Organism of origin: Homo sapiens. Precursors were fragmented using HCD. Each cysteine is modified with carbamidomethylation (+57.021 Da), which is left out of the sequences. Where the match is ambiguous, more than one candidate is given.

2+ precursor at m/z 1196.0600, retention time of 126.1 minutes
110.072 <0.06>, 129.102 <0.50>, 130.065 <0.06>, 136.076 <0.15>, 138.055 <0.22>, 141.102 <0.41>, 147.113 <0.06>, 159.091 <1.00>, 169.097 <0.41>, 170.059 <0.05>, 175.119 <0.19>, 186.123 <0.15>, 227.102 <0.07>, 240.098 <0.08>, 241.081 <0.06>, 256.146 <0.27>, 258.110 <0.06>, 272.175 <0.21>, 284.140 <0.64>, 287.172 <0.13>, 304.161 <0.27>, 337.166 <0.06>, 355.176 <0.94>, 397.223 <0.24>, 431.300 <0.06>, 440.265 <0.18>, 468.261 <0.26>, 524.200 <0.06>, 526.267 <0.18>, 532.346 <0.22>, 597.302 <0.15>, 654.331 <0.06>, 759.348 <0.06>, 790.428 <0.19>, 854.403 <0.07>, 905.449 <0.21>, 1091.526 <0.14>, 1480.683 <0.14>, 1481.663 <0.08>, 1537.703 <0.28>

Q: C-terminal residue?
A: It is lysine (K).

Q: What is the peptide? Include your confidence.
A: APWIEQEGPEYWDEETGKVK
Est. probability: 99%

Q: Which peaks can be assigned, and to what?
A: [(147.113, "y_1"), (431.300, "y_4"), (532.346, "y_5"), (790.428, "y_7"), (905.449, "y_8"), (1091.526, "y_9"), (1480.683, "y_12"), (1537.703, "y_13"), (169.097, "b_2"), (355.176, "b_3"), (468.261, "b_4"), (597.302, "b_5"), (854.403, "b_7"), (129.102, "y_1-H2O"), (337.166, "b_3-H2O"), (141.102, "a_2"), (440.265, "a_4"), (186.123, "int GK"), (227.102, "int PE"), (240.098, "int EQ-H2O"), (256.146, "int PW-CO"), (258.110, "int EQ"), (284.140, "int PW"), (287.172, "int TGK"), (397.223, "int PWI"), (526.267, "int PWIE"), (136.076, "imm(Y)"), (159.091, "imm(W)")]